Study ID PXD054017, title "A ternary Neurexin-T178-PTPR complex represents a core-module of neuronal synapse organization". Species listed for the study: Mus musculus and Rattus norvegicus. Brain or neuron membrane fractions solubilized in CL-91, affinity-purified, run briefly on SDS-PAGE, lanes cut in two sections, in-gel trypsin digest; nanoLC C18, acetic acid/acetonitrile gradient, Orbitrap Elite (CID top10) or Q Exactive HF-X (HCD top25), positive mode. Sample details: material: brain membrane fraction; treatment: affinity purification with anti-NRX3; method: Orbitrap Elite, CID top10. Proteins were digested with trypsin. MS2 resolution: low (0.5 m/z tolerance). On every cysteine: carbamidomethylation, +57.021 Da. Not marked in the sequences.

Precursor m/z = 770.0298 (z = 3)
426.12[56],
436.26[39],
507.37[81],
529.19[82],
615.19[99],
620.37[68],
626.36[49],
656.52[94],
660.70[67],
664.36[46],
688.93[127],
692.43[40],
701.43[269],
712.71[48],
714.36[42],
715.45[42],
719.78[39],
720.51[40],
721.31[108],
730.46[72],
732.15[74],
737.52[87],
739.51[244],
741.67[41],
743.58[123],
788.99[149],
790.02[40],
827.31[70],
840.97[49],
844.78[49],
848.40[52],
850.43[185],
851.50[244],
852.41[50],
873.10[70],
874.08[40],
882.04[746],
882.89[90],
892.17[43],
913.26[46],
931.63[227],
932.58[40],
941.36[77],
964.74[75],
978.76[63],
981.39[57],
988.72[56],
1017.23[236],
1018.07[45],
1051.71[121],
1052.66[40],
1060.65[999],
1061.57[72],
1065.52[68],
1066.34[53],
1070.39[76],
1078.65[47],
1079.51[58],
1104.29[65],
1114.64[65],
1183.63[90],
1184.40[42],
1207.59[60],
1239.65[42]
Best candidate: TSSGNVWVTHEEMETLATSTK, probability 99%
PTMs: none
Elemental formula: C97H154N26O37S
Explained intensity: 52%
Residues whose order the peaks leave open: T1-S2, G4-N5, T18-K21
Fragment ions: 436.26 (y_4), 507.37 (y_5), 721.31 (y_7), 850.43 (y_8), 981.39 (y_9), 1239.65 (y_11), 688.93 (y_12 2+), 739.51 (y_13 2+), 788.99 (y_14 2+), 882.04 (y_15 2+), 931.63 (y_16 2+), 1017.23 (y_18 2+), 1060.65 (y_19 2+), 732.15 (b_7), 664.36 (b_12 2+), 844.78 (b_15 2+), 529.19 (b_6-NH3), 714.36 (b_7-H2O)